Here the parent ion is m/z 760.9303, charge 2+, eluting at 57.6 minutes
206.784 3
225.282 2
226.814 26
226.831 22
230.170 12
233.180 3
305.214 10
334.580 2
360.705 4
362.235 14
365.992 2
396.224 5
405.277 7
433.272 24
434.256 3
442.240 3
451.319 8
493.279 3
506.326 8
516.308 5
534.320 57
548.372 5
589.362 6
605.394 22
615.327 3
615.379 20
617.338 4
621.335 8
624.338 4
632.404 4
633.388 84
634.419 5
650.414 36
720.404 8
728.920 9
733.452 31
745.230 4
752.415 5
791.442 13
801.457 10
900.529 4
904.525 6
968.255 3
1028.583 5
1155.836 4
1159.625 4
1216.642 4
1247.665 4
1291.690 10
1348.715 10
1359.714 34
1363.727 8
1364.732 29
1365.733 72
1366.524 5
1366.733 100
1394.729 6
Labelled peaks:
  617.338 y6
  801.457 y8 +AL
  900.529 y9 +V
  1028.583 y10 +Q
  1159.625 y11 +M
  362.235 b1 +(tmtpro)-G
  493.279 b2 +M
  621.335 b3 +Q
  720.404 b4 +V
  791.442 b5 +A
  904.525 b6 +L
  1247.665 b10
  442.240 y4-NH3
  752.415 precursor-NH3 2+
  305.214 cleaved tag
Rank 1: (tmtpro)-GMQVALGTNAVR
Estimated probability: 90%
Other possibilities: none in contention
Modifications: a TMTpro tag on the N-terminus
Elemental formula: C58[13C]7H114N18[15N]2O19S
Theoretical neutral mass: 1519.8465 Da
Error: -0.3 ppm
Explained intensity: 12%
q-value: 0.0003
Order not fixed by the main ion series: G7-A10, V11-R12

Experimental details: Digestion: trypsin. Recorded on Orbitrap Fusion Lumos.